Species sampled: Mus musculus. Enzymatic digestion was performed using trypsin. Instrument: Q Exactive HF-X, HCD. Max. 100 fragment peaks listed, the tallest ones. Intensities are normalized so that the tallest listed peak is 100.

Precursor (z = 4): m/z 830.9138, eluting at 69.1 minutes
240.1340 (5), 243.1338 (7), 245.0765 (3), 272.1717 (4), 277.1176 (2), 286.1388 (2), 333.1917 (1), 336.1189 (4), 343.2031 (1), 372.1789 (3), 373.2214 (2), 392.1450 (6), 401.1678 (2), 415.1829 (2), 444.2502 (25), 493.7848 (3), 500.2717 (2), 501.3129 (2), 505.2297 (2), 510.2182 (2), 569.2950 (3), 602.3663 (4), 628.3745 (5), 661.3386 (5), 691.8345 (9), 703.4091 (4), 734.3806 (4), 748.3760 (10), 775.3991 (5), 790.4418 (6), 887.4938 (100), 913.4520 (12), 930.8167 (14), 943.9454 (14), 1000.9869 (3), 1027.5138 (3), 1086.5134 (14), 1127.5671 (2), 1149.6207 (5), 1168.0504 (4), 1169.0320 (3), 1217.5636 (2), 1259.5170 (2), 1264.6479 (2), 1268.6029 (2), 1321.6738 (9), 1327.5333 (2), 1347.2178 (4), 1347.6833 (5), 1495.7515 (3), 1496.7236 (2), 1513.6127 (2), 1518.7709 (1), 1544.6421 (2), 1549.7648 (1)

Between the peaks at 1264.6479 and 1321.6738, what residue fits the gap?
The residue matching the gap of 57.0259 is glycine (G), residue mass 57.0215.

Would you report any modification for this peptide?
No modifications to list.

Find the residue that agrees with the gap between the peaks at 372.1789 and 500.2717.
The gap comes to 128.0928. The residue that fits is lysine (K), residue mass 128.0950.

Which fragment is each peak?
b2 (243.1338) | internal-ED (245.0765) | y2 (272.1717) | internal-FE (277.1176) | internal-DIG (286.1388) | internal-GDY (336.1189) | y6-H2O++ (343.2031) | b3 (372.1789) | y3 (373.2214) | internal-FED (392.1450) | internal-DIGD (401.1678) | internal-EDIG (415.1829) | y8++ (444.2502) | y9++ (493.7848) | b4 (500.2717) | y4 (501.3129) | internal-IFED (505.2297) | internal-PPEAD (510.2182) | b10++ (569.2950) | y5 (602.3663) | b5 (628.3745) | y12++ (661.3386) | b12++ (691.8345) | y6 (703.4091) | b13++ (748.3760) | y14++ (775.3991) | y7 (790.4418) | y8 (887.4938) | y16++ (913.4520) | b16++ (943.9454) | b19++ (1086.5134) | y10 (1149.6207) | b20++ (1168.0504) | b21++ (1217.5636) | y11 (1264.6479) | b11 (1268.6029) | y12 (1321.6738) | b13 (1495.7515) | y14 (1549.7648)

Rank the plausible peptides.
LEEKKPPEADMNIFEDIGDYVPSTTKTPR, 99%

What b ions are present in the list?
b2, b3, b4, b5, b10, b11, b12, b13, b16, b19, b20 and b21.

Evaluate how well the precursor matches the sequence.
The m/z should be 830.9143 in theory, so the error is -0.6 ppm.

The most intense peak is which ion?
m/z 887.4938 is due to y8, that is, the last 8 residues (PSTTKTPR), charge 1+.